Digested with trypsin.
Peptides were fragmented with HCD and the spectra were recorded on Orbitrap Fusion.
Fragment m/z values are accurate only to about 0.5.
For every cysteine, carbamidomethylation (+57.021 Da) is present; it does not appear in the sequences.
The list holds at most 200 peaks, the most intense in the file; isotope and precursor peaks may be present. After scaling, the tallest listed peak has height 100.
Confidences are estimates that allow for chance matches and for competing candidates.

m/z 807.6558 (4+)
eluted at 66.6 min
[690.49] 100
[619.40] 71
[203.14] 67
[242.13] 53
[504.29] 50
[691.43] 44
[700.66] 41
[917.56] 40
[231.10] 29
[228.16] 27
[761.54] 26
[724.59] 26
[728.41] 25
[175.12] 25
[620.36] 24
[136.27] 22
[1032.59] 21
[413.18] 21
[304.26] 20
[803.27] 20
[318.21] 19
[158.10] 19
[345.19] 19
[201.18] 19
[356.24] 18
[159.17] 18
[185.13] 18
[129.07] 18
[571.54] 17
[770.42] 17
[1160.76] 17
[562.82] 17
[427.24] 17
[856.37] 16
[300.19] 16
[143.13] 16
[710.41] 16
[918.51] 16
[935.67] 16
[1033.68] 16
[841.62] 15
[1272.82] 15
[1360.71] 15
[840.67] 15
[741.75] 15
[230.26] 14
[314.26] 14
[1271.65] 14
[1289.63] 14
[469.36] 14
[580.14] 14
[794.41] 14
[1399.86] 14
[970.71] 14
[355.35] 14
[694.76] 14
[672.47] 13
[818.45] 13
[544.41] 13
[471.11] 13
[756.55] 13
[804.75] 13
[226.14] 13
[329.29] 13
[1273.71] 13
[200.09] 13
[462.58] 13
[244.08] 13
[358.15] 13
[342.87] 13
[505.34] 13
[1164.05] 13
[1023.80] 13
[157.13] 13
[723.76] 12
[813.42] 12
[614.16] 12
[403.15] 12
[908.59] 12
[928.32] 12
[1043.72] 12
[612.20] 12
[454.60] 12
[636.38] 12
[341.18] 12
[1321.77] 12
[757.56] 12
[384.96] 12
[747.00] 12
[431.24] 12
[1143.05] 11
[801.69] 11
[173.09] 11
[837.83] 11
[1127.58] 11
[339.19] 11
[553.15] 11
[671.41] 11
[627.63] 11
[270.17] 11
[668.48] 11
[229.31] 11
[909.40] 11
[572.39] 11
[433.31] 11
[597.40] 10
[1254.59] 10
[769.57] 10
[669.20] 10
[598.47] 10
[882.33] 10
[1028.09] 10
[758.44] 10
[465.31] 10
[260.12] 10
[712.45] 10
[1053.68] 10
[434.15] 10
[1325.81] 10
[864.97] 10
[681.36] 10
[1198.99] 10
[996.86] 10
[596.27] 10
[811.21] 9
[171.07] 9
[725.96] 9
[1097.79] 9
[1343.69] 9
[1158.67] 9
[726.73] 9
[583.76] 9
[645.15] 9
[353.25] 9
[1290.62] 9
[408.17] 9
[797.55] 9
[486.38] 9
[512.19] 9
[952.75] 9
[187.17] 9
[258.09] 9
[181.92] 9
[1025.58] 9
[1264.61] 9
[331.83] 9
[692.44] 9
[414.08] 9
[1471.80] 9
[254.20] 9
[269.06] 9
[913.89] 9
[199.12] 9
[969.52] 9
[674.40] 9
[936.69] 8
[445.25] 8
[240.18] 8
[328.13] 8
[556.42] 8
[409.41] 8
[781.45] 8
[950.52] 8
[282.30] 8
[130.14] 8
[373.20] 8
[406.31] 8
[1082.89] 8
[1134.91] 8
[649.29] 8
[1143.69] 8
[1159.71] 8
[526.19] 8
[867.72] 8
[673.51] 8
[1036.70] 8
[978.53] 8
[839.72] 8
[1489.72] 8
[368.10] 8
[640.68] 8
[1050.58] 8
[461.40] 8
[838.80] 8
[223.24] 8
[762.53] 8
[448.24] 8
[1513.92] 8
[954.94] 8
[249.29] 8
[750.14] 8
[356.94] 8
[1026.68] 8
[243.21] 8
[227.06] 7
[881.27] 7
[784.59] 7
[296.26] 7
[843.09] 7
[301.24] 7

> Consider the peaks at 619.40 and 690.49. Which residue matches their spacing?
Observed difference: 71.09. Matching residue: alanine (A). Residue mass: 71.04.

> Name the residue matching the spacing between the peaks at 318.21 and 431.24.
For a gap of 113.03, the match is leucine or isoleucine (L/I), with residue mass 113.08.

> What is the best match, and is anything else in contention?
MVSLLQEKNDLQLQVQAEQDNLADAEER - 99%

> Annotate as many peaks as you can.
y1 175.12
a2 203.14
b2 231.10
y2 304.26
b3 318.21
b4 431.24
y3 433.31
y4 504.29
y4 M+1 505.34
b5 544.41
y5 619.40
y5 M+1 620.36
b6 672.47
b6 M+1 673.51
y6 690.49
y6 M+1 691.43
b12++ 700.66
b7-NH3 784.59
y14++ 794.41
y8 917.56
y8 M+1 918.51
y9 1032.59
y9 M+1 1033.68
b9 1043.72
y10-NH3 1143.69
b10 1158.67
b10 M+1 1159.71
b11 or y11-H2O 1271.65
y11 1289.63
y11 M+1 1290.62
y12 1360.71
b12 1399.86

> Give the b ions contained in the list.
b2, b3, b4, b5, b6, b9, b10 and b12.